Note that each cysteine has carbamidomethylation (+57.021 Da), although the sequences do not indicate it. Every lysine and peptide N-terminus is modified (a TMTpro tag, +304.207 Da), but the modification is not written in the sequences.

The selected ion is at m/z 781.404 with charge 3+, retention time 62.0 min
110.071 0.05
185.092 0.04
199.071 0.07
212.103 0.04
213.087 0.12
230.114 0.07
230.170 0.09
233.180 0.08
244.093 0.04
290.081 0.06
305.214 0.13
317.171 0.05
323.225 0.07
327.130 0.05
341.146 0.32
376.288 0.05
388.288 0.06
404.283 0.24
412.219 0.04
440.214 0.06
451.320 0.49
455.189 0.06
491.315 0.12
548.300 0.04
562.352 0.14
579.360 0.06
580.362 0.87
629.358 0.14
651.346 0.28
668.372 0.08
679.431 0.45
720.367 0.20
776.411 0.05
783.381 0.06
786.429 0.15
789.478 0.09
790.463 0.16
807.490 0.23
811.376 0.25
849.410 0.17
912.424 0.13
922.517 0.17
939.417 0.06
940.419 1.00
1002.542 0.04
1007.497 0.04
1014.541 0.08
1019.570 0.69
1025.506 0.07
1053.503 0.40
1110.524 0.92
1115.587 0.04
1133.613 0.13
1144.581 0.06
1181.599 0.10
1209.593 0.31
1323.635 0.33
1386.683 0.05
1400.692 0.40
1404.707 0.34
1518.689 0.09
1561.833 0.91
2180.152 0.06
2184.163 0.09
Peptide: VSCCELGVNPDQVEK
Confidence in the match: 99%
Chemical formula: C86[13C]14H166N22[15N]4O33S2 | Monoisotopic mass: 2341.1903 Da | Bonds covered: 14 of 14 | Observed mass: 2341.190 Da | Residues the ladder does not order: none
Fragment assignments:
| m/z | ion |
|---|---|
| 185.09 | int. PD-CO |
| 212.10 | int. NP |
| 213.09 | int. PD |
| 244.09 | int. DQ |
| 290.08 | int. CE |
| 305.21 | intact tag |
| 327.13 | int. NPD |
| 341.15 | int. PDQ |
| 376.29 | a1 |
| 404.28 | b1 |
| 440.21 | int. PDQV |
| 451.32 | y1 |
| 455.19 | int. NPDQ |
| 491.32 | b2 |
| 562.35 | y2-H2O |
| 580.36 | y2 |
| 651.35 | b3 |
| 679.43 | y3 |
| 783.38 | a4 |
| 789.48 | y4-H2O |
| 790.46 | y4-NH3 |
| 807.49 | y4 |
| 811.38 | b4 |
| 912.42 | a5 |
| 922.52 | y5 |
| 940.42 | b5 |
| 1002.54 | y6-NH3 |
| 1019.57 | y6 |
| 1025.51 | a6 |
| 1053.50 | b6 |
| 1110.52 | b7 |
| 1133.61 | y7 |
| 1181.60 | a8 |
| 1209.59 | b8 |
| 1323.64 | b9 |
| 1518.69 | b11-NH3 |

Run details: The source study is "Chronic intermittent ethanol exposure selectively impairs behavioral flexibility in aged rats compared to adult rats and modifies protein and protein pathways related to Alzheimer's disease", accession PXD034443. organism=Rattus norvegicus. Sample details: material: hippocampus; time: aged (70 weeks old at start); tmt mix: ethanol gavage and water gavage rats; fraction: 19. The protease used was trypsin. Run on Q Exactive HF.